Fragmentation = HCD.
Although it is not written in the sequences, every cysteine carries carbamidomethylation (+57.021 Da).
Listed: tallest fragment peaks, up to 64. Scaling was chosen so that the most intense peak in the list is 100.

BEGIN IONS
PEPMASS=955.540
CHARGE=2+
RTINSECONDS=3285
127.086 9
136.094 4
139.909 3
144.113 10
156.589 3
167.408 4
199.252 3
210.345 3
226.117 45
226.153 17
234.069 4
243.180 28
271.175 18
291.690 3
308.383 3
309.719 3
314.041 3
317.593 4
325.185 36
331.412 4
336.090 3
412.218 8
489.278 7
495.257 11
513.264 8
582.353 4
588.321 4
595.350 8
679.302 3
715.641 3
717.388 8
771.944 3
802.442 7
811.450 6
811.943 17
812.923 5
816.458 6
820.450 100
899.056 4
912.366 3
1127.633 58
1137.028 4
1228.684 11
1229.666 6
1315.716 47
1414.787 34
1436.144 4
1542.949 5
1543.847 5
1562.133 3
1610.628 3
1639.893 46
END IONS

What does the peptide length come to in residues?
The peptide is 17 residues long.

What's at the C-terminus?
Leucine or isoleucine, symbol L/I.

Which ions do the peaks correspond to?
  489.278 y4
  717.388 y6
  816.458 y7
  1127.633 y10
  1228.684 y11
  1315.716 y12
  1414.787 y13
  1639.893 y15
  820.450 y15 2+
  271.175 b2
  595.350 b5
  811.450 y15-H2O 2+
  811.943 y15-NH3 2+
  144.113 a1
  243.180 a2
  226.117 internal PQ
  325.185 internal VPQ
  412.218 internal PQVS
  513.264 internal PQVST

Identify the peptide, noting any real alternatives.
{"(+43.01)-KVPQVSTPTLVEVSRNL": "very likely, 95%"}

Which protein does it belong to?
Albumin (ALB, P02768), residues 438 to 454.

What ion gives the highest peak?
What appears at m/z 820.450 is y15 2+, namely the last 15 residues (PQVSTPTLVEVSRNL), charge 2+.

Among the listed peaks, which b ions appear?
b2 and b5.

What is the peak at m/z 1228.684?
For m/z 1228.684, the assignment is y11: the last 11 residues (TPTLVEVSRNL), charge 1+.